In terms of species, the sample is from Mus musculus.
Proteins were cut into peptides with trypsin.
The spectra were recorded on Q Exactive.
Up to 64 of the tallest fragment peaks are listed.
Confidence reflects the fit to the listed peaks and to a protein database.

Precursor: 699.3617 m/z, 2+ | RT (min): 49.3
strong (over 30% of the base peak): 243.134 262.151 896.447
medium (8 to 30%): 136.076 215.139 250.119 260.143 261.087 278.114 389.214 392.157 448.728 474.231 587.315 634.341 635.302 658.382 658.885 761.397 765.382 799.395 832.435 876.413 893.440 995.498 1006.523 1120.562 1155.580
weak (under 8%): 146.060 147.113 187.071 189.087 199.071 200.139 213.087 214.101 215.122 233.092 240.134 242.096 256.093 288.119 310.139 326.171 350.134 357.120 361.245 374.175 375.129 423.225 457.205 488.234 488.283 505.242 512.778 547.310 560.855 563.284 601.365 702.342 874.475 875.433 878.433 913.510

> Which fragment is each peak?
y(2) +SR 262.151, y(4) +PD 474.231, y(5) +I 587.315, y(6) +D 702.342, y(7) +P 799.395, y(8) +P 896.447, y(8)^2+ 448.728, y(9)^2+ +K 512.778, y(10) +M 1155.580, b(2) +LE 243.134, b(3) +M 374.175, y(4)-NH3 457.205, y(8)-H2O 878.433, y(9)-H2O 1006.523, a(2) 215.139, internal PD 213.087, internal MK 260.143, internal PPD 310.139, internal PDI 326.171, internal PPDI 423.225, internal PPDIPD 635.302

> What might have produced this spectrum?
LEMKPPDIPDSR
How sure: very high
Likely interfering peptide: DTGEYAC[Carbamidomethyl]LVGGQK/2 at m/z 699.32, with y(1) 147.113, y(4) 389.214, y(5) 488.283, y(6) 601.365, y(7) 761.397, y(8) 832.435, y(9) 995.498